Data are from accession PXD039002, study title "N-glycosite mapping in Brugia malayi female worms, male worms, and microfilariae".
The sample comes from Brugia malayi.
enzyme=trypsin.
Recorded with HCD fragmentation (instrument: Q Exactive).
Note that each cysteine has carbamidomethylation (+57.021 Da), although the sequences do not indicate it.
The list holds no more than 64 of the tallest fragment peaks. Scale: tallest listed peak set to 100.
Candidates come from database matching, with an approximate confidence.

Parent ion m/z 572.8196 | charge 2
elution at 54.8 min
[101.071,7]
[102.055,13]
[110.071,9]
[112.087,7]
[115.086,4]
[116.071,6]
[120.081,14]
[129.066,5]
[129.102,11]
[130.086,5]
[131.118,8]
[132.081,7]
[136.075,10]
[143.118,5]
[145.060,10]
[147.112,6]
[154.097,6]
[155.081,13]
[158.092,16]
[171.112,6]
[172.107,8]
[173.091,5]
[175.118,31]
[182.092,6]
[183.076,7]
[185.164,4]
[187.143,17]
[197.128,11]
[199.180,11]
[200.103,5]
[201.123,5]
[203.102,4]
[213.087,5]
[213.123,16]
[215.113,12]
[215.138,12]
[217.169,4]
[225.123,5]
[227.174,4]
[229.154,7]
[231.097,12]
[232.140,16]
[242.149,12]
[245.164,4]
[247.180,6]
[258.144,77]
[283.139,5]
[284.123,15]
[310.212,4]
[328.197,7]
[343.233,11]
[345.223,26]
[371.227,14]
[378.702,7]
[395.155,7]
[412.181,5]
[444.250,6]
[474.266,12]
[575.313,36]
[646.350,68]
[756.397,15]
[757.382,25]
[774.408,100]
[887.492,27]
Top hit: SGLIQATELGR, confident, 99%
PTMs: none
Formula: C48H85N15O17
Calculated monoisotopic mass: 1143.6248 Da
Explained intensity: 73%
Bonds covered: 9 of 10
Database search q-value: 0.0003
Observed mass: 1143.625 Da
Assigned peaks: 175.118 [y1]; 232.140 [y2]; 345.223 [y3]; 474.266 [y4]; 575.313 [y5]; 646.350 [y6]; 774.408 [y7]; 887.492 [y8]; 444.250 [y8(2+)]; 145.060 [b2]; 258.144 [b3]; 371.227 [b4]; 158.092 [y1-NH3]; 215.113 [y2-NH3]; 328.197 [y3-NH3]; 756.397 [y7-H2O]; 757.382 [y7-NH3]; 378.702 [y7-H2O(2+)]; 343.233 [a4]; 143.118 [int GL-CO]; 155.081 [int AT-H2O]; 171.112 [int GL]; 172.107 [int QA-CO]; 173.091 [int AT]; 199.180 [int LI-CO]; 200.103 [int QA]; 203.102 [int TE-CO]; 213.087 [int TE-H2O]; 227.174 [int LI]; 231.097 [int TE]; 242.149 [int IQ]; 101.071 [Q immonium]; 102.055 [E immonium]; 112.087 [R-NH3 immonium]